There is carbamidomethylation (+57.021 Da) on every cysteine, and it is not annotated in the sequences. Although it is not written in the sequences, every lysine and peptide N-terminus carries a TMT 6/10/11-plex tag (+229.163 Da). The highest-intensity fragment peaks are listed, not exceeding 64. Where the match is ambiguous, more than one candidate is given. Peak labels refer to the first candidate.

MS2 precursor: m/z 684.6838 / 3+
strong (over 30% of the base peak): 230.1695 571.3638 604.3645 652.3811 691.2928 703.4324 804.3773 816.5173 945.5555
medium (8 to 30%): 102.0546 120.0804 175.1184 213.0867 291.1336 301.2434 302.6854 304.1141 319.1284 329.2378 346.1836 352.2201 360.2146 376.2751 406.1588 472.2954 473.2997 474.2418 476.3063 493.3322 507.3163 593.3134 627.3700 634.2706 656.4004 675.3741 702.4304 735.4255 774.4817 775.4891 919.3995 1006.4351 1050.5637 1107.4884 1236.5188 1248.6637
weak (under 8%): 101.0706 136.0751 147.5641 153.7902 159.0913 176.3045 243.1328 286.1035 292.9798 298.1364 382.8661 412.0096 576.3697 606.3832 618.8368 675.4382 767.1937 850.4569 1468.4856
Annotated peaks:
175.1184 y1 +R
346.1836 y4 +GGG
474.2418 y6 +GA
634.2706 y7 +C
691.2928 y8 +G
804.3773 y9 +L
919.3995 y10 +D
1006.4351 y11 +S
1107.4884 y12 +T
1236.5188 y13 +E
329.2378 b1 +V
476.3063 b2 +F
604.3645 b3 +Q
703.4324 b4 +V
816.5173 b5 +L
945.5555 b6 +E
1248.6637 b9 +TSD
301.2434 a1
576.3697 a3
675.4382 a4
243.1328 internal LE
286.1035 internal TSD-H2O
304.1141 internal TSD
101.0706 imm Q
102.0546 imm E
120.0804 imm F
230.1695 tag ion
Plausible peptides:
#1 VFQVLETSDLGCGAGGGR [99%]
Calculated monoisotopic mass: 2051.0309 Da; Error: -0.6 ppm; Bond coverage: 14 of 17; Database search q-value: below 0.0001; Organism: Felis catus

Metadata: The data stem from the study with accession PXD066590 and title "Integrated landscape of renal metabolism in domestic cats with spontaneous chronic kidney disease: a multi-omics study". Sampled organism(s): Felis catus. Sample conditions: material: kidney cortex. enzyme=trypsin. MS instrument: Orbitrap Fusion Lumos.